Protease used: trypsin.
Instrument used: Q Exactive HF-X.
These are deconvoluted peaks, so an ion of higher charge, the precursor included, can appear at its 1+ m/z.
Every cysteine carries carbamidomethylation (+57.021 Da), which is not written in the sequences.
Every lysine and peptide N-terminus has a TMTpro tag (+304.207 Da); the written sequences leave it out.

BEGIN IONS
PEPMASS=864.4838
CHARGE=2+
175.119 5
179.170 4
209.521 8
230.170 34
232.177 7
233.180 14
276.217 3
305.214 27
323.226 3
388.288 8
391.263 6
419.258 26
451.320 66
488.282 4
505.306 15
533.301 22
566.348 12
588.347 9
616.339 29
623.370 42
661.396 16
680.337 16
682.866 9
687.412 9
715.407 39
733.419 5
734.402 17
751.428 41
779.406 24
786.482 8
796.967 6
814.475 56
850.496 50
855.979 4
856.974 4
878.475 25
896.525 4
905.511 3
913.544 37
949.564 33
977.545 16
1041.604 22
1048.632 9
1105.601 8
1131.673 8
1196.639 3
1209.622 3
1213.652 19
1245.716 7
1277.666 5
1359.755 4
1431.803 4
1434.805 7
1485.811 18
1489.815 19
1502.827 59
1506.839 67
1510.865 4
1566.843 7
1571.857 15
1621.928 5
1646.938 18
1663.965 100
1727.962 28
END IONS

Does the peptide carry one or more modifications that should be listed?
Yes, as follows: oxidation on M3.

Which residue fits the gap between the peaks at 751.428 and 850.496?
It works out to 99.068, which fits valine (V) (residue mass 99.068).

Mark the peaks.
305.214 (tag ion) | 391.263 (a1) | 419.258 (b1) | 451.320 (y1) | 505.306 (a2) | 533.301 (b2) | 566.348 (y2) | 616.339 (b3-CH4SO) | 623.370 (y3) | 680.337 (b3) | 715.407 (b4-CH4SO) | 733.419 (y4-H2O) | 734.402 (y4-NH3) | 751.428 (y4) | 779.406 (b4) | 814.475 (b5-CH4SO) | 850.496 (y5) | 855.979 (precursor-NH3++) | 878.475 (b5) | 913.544 (b6-CH4SO) | 949.564 (y6) | 977.545 (b6) | 1041.604 (b7-CH4SO) | 1048.632 (y7) | 1105.601 (b7) | 1131.673 (y8-CH4SO) | 1213.652 (b9-CH4SO) | 1245.716 (y9-CH4SO) | 1727.962 (precursor)

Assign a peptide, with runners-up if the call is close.
NNM(ox)VVVQGDK - very strong

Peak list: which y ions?
y1, y2, y3, y4, y5, y6 and y7.

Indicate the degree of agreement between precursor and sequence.
Calc. m/z 864.4839, error -0.1 ppm.

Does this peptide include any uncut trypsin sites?
There are none.

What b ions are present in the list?
b1, b2, b3, b4, b5, b6 and b7.